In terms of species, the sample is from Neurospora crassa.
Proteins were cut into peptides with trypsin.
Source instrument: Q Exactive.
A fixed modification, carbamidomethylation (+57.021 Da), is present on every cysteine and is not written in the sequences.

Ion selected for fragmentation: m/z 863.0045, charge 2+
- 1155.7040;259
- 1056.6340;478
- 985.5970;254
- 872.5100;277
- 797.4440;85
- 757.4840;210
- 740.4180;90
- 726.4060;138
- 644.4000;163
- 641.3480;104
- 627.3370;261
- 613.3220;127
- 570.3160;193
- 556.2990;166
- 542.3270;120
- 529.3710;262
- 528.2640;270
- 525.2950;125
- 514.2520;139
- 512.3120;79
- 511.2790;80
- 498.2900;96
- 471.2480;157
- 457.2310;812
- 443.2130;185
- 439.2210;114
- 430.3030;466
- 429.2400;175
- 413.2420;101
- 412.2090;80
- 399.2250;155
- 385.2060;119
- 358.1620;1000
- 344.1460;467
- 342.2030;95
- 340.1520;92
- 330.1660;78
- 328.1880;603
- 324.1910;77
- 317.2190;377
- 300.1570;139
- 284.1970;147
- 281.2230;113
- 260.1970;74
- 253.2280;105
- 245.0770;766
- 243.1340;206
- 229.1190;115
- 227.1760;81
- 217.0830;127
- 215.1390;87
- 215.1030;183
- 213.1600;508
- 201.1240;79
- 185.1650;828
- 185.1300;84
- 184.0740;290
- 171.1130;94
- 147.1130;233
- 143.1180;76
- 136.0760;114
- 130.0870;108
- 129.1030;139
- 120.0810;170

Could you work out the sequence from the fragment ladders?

The neutral mass is 1723.994 Da for the 2+ precursor at m/z 863.0045.

Reading the y ions from the C-terminus, with water plus a proton (19.018) as the start:
y1 147.1130: +128.0952 = K
y2 260.1970: +113.0840 = L/I
y3 317.2190: +57.0220 = G
y4 430.3030: +113.0840 = L/I
y5 529.3710: +99.0680 = V
y6 644.4000: +115.0290 = D
y7 757.4840: +113.0840 = L/I
y8 872.5100: +115.0260 = D
y9 985.5970: +113.0870 = L/I
y10 1056.6340: +71.0370 = A
y11 1155.7040: +99.0700 = V
Final y -> MH+: 569.30 = a gap of unknown composition

We read the b series from the N-terminus, starting from a proton (1.007):
b2 213.1600: +212.1527 = possibly L/I + V (order not shown)
b3 328.1880: +115.0280 = D
b4 457.2310: +129.0430 = E
b5 570.3160: +113.0850 = L/I
b7 740.4180: +170.1020 = possibly A + V, or G + L/I (order not shown)

Combined: (212.1527 Da)DELVALDLDVLGLK. These steps give only the mass of each gap. Read L as L or I.

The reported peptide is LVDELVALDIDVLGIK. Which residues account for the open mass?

LV accounts for the 212.1527 gap (calc. 212.152).
Peptide mass: 1723.997 Da (calculated).

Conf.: very high
Marked peaks:
internal DEL 358.1620
a(2) 185.1650
b(4) 457.2310
internal DE 245.0770
b(3) 328.1880
b(2) 213.1600
y(10) 1056.6340
internal VDE 344.1460
y(4) 430.3030
y(3) 317.2190
y(8) 872.5100
y(5) 529.3710
y(11) 1155.7040
y(9) 985.5970
y(1) 147.1130
y(7) 757.4840
internal EL 243.1340
b(5) 570.3160
internal DIDV 443.2130
internal VD 215.1030
y(6) 644.4000
internal VALD 399.2250
internal LVA 284.1970
internal ALD 300.1570
y(1)-H2O 129.1030
internal DE-CO 217.0830
internal DVLG 385.2060
internal LD 229.1190
b(4)-H2O 439.2210
y(1)-NH3 130.0870
internal ELVA 413.2420
internal ELV 342.2030
internal VA 171.1130
internal DEL-H2O 340.1520
b(7) 740.4180
internal EL-CO 215.1390
internal AL 185.1300
internal LD-CO 201.1240
internal ELV-H2O 324.1910
internal VA-CO 143.1180
y(2) 260.1970